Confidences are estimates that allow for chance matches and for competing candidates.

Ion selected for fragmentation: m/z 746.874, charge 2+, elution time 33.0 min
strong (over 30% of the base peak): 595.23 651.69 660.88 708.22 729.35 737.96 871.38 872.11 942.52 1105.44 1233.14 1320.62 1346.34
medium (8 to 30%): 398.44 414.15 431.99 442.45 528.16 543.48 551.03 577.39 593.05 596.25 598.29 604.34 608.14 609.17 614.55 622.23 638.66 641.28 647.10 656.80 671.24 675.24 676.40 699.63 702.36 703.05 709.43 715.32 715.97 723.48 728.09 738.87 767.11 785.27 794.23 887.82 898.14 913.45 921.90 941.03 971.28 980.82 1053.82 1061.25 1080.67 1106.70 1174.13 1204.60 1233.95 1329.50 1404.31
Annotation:
| m/z | ion |
|---|---|
| 431.99 | y4 |
| 595.23 | y5 +Y |
| 708.22 | y6 +L |
| 871.38 | y7 +Y |
| 942.52 | y8 +A |
| 1105.44 | y9 +Y |
| 1320.62 | y11 +SQ |
| 660.88 | y11^2 |
| 551.03 | b5 |
| 622.23 | b6 +A |
| 785.27 | b7 +Y |
| 898.14 | b8 +L |
| 1061.25 | b9 +Y |
| 1346.34 | b12 +S(fo)GI |
| 414.15 | y4-18 |
| 767.11 | b7-18 |
| 1329.50 | b12-17 |
| 1233.14 | b11 or y10 |
| 737.96 | p-18^2 |
| 596.25 | y5 isotope |
Putative peptide: TASQYAYLYS(fo)GIK (probable, 85%)
PTMs: formylation on S10
Molecular formula: C69H101N15O22
Calculated mass: 1491.7246 Da
Share of listed intensity explained: 51%
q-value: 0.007

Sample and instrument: Sample source (organism): Lactiplantibacillus plantarum WCFS1. Lactobacillus plantarum WCFS1 wild type and its lgt (prolipoprotein diacylglyceryl transferase) deletion mutant were compared by proteomics of culture supernatant proteins. The aim was to see how loss of lipoprotein acylation changes the secreted proteins, including release of lipoproteins. Recorded for this sample: strain: WCFS1; material: culture supernatant proteins; medium: chemically defined medium; extract: TCA precipitation, SDS-PAGE gel slices; genotype: lgt deletion mutant; fraction: gel slice 2. Digestion of the proteins employed trypsin. Fragmentation: CID; instrument: LTQ Orbitrap. MS2 resolution: low (0.5 m/z tolerance).